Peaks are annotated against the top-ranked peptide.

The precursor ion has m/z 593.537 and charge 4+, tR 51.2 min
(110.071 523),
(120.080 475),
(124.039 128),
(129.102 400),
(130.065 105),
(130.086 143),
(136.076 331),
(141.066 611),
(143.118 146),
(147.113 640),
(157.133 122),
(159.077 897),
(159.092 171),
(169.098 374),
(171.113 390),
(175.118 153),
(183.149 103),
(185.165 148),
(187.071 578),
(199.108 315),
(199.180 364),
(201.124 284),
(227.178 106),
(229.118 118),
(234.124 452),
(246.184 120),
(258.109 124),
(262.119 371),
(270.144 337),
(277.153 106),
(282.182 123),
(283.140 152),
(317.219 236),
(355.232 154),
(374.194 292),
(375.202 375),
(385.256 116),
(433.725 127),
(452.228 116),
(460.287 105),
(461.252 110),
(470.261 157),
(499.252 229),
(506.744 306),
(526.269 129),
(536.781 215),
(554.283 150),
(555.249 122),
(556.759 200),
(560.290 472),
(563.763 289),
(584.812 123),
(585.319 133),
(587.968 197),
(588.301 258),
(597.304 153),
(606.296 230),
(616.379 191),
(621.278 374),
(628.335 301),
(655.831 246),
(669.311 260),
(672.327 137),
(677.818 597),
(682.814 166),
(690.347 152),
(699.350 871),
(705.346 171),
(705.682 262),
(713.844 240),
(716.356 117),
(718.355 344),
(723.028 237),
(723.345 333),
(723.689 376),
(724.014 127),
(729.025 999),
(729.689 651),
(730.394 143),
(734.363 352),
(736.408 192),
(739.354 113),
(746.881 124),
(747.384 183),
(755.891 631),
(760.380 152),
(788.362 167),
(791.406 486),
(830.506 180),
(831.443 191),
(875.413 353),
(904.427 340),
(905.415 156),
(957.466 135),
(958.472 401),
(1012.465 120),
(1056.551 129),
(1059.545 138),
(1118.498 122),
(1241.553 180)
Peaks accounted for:
mz,ion
729.03,y18(3+)
159.08,a2
147.11,y1
677.82,y11(2+)
187.07,b2
110.07,imm(H)
120.08,imm(F)
129.10,y1-H2O
621.28,y10(2+)
875.41,y7
734.36,y12(2+)
904.43,b8
136.08,imm(Y)
506.74,y8(2+)
563.76,y9(2+)
705.68,y17(3+) isotope
669.31,y11-NH3(2+)
1241.55,y10
705.35,y17(3+)
760.38,y6
130.09,y1-NH3
672.33,y16(3+)
258.11,b3
555.25,y9-NH3(2+)
1012.47,y8
246.18,y2
Best candidate: GEAVRDFEIIDNHDYSYTVK
P(correct): 0.99
Other contenders: none close
Modified residues: none; Elemental formula: C105H155N27O36; Calculated monoisotopic mass: 2370.1128 Da; Matched intensity: 35%; From protein: Filamin-C (Flnc, Q8VHX6); Location: 913-932; Neutral mass: 2370.119 Da

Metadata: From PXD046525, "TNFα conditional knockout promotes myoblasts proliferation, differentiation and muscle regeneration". The sample was prepared from Mus musculus. The peptides come from proteins digested with trypsin. Spectra were recorded on Orbitrap Exploris 480 using HCD fragmentation.